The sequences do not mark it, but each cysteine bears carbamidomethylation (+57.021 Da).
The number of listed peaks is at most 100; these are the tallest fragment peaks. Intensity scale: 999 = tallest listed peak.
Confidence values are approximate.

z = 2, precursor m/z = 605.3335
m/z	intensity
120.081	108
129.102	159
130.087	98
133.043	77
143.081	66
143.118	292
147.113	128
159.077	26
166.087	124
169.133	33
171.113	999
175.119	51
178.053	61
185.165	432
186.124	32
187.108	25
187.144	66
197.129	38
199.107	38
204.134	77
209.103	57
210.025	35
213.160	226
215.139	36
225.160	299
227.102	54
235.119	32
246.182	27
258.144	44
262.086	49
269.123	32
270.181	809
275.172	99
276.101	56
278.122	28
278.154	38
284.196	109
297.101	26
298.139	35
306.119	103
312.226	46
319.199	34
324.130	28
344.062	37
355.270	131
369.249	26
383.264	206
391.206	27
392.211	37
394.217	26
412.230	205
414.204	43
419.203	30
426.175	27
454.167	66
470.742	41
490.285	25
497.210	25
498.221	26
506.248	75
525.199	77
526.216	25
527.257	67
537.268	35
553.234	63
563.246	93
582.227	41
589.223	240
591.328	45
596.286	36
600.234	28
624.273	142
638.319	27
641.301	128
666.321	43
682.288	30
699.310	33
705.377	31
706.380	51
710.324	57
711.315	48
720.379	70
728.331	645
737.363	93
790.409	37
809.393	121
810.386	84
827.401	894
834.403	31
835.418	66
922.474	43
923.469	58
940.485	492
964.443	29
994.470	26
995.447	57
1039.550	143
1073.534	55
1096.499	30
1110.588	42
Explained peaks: 147.113 (y1) | 204.134 (y2) | 275.172 (y3) | 412.230 (y4) | 527.257 (y5) | 641.301 (y6) | 728.331 (y7) | 827.401 (y8) | 414.204 (y8++) | 940.485 (y9) | 470.742 (y9++) | 1039.550 (y10) | 1110.588 (y11) | 171.113 (b2) | 270.181 (b3) | 383.264 (b4) | 129.102 (y1-H2O) | 130.087 (y1-NH3) | 186.124 (y2-H2O) | 187.108 (y2-NH3) | 258.144 (y3-NH3) | 394.217 (y4-H2O) | 624.273 (y6-NH3) | 710.324 (y7-H2O) | 809.393 (y8-H2O) | 922.474 (y9-H2O) | 143.118 (a2) | 355.270 (a4) | 185.165 (VI-CO internal) | 209.103 (HA internal) | 213.160 (VI internal) | 284.196 (AVI internal) | 312.226 (VIV internal) | 324.130 (DHA internal) | 454.167 (SNDH internal)
Putative IDs:
1) VAVIVSNDHAGK (confidence 0.99)
Elemental formula: C52H88N16O17
Precursor mass error: +0.9 ppm
Share of listed intensity explained: 67%
Bond coverage: 11 of 11
Taxon: Homo sapiens

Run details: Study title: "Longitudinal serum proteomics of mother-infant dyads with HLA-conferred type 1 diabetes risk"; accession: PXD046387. Sample origin: Homo sapiens. Recorded for this sample: material: cord blood serum; clinical group: HLA-conferred type 1 diabetes risk; time: birth. The peptides result from digestion with trypsin. Note that the data were acquired on Q Exactive HF with HCD fragmentation.